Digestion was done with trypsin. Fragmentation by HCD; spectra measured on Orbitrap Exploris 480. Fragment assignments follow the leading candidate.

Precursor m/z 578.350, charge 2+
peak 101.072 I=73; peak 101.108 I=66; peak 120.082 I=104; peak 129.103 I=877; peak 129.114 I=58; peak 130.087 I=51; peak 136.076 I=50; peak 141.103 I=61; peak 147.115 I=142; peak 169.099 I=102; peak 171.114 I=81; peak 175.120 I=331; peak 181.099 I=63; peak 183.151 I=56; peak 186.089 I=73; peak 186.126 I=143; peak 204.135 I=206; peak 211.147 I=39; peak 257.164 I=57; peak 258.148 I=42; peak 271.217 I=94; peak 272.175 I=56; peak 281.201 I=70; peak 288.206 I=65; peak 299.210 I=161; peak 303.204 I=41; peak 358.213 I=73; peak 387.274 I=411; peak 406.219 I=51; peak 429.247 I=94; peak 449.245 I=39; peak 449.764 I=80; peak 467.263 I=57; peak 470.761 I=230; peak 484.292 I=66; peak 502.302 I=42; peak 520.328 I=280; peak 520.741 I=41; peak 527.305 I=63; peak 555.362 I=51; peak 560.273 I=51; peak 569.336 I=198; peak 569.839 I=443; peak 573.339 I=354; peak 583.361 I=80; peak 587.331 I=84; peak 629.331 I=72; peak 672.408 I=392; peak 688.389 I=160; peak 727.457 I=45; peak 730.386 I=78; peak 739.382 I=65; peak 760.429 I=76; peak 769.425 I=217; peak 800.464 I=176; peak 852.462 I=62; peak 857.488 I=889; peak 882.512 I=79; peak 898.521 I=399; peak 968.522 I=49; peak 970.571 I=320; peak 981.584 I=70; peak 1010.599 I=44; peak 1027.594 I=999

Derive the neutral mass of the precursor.
1154.685 Da [(m/z − 1.00728) × 2].

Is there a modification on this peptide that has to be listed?
Nope.

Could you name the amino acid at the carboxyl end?
R, arginine.

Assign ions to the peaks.
175.120  y1
387.274  y3
502.302  y4
573.339  y5
672.408  y6
800.464  y7
857.488  y8
429.247  y8++
970.571  y9
1027.594  y10
186.126  b2
299.210  b3
484.292  b5
583.361  b6
769.425  b8
882.512  b9
981.584  b10
257.164  y2-NH3
169.099  b2-NH3
281.201  b3-H2O
467.263  b5-NH3
101.108  a1
271.217  a3
555.362  a6
569.839  p-NH3++
171.114  int GI
186.089  int GQ
101.072  immonium Q
129.114  immonium R

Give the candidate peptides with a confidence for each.
KGIGQVADIVR (confident)

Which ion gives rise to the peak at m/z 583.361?
The peak at m/z 583.361 comes from b6, that is, the first 6 residues (KGIGQV), charge 1+.

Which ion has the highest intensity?
The peak at m/z 1027.594 comes from y10, that is, the last 10 residues (GIGQVADIVR), charge 1+.

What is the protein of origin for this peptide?
histidine kinase (C3Y92_18385, A0A4P6HQF5, Solidesulfovibrio carbinolicus), residues 223 to 233.

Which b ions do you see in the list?
b2, b3, b5, b6, b8, b9 and b10.